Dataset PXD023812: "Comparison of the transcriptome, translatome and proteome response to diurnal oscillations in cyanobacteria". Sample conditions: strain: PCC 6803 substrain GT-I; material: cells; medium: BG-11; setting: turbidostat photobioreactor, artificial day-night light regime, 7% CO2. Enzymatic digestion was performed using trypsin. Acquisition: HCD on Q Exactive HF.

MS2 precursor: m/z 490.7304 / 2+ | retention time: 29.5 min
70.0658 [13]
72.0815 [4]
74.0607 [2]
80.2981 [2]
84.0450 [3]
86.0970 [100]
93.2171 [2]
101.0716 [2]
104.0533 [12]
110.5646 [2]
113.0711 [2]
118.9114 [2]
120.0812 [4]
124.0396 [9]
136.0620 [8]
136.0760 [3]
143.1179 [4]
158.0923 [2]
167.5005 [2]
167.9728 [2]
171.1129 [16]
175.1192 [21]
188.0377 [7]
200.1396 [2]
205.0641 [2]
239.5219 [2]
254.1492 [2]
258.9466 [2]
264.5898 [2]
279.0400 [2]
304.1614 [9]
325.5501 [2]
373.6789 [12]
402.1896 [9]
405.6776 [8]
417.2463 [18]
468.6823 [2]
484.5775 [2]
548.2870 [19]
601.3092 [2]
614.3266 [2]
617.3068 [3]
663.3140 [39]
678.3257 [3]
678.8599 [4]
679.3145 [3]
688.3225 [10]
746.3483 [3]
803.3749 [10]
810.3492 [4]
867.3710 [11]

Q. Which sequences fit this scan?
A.
1. LGM(+15.99)N(+0.98)MIER (firm, 99%)

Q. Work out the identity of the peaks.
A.
84.0450  imm. E-18
86.0970  imm. L/I
104.0533  imm. M
143.1179  a2
158.0923  y1-17
171.1129  b2
175.1192  y1
205.0641  int GM(+15.99)
254.1492  b3-64
304.1614  y2
373.6789  y6-64^2+
405.6776  y6^2+
417.2463  y3
548.2870  y4
663.3140  y5
746.3483  y6-64
803.3749  y7-64
810.3492  y6
867.3710  y7

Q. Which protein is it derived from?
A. Thylakoid-associated single-stranded DNA-binding protein slr1034 (slr1034, P73145), residues 73 to 80.

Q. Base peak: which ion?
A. mz=86.0970; ion=imm. L/I; description=the immonium ion of leucine or isoleucine